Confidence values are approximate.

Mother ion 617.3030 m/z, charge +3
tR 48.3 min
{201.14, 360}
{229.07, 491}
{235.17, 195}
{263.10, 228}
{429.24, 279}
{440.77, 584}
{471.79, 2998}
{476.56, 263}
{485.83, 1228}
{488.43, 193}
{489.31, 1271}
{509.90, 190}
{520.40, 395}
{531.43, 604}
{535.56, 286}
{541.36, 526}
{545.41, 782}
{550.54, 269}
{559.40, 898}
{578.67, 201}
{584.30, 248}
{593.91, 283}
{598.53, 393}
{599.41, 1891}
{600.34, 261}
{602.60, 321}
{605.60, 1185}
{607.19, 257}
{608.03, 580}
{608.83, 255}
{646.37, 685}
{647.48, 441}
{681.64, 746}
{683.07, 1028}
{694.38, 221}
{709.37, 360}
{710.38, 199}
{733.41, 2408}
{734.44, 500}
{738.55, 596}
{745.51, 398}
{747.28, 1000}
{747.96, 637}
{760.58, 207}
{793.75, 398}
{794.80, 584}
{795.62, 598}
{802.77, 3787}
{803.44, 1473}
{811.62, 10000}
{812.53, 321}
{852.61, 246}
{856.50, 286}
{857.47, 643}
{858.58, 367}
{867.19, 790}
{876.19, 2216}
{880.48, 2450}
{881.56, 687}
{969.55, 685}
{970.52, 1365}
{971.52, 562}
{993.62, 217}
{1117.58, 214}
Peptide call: VEQEAHYLFSDAELAK [0.99]
PTMs: none; Molecular formula: C83H124N20O28; Monoisotopic mass: 1848.8894 Da; Mass error: -1.2 ppm; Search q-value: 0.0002; Measured neutral mass: 1848.887 Da; Stretches of unproven order: A5-H6, A12-A15
Fragment assignments: 229.07 -> b2, 429.24 -> b7^2, 440.77 -> y8^2, 485.83 -> b8^2, 531.43 -> y5, 559.40 -> b9^2, 646.37 -> y6, 683.07 -> y12^2, 694.38 -> b6, 733.41 -> y7, 734.44 -> y7 isotope, 747.28 -> y13^2, 802.77 -> y14-H2O^2 or y14-NH3^2, 811.62 -> y14^2, 852.61 -> b15^2, 857.47 -> b7, 858.58 -> b7 isotope, 876.19 -> y15^2, 880.48 -> y8, 881.56 -> y8 isotope, 970.52 -> b8, 971.52 -> b8 isotope, 993.62 -> y9, 1117.58 -> b9

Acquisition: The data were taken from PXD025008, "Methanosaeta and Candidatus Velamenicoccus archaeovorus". Recorded for this sample: run type: fraction series; organism: Methanosaeta and Candidatus Velamenicoccus archaeovorus (enrichment culture); material: cells; medium: methanogenic medium with limonene as carbon source; extract: 10 000 S pellet (10kS cells); fraction: gel slice 01. The proteins had been digested by trypsin. Acquisition details: instrument LTQ Orbitrap Velos, fragmentation CID. Fragment m/z values are accurate only to about 0.5.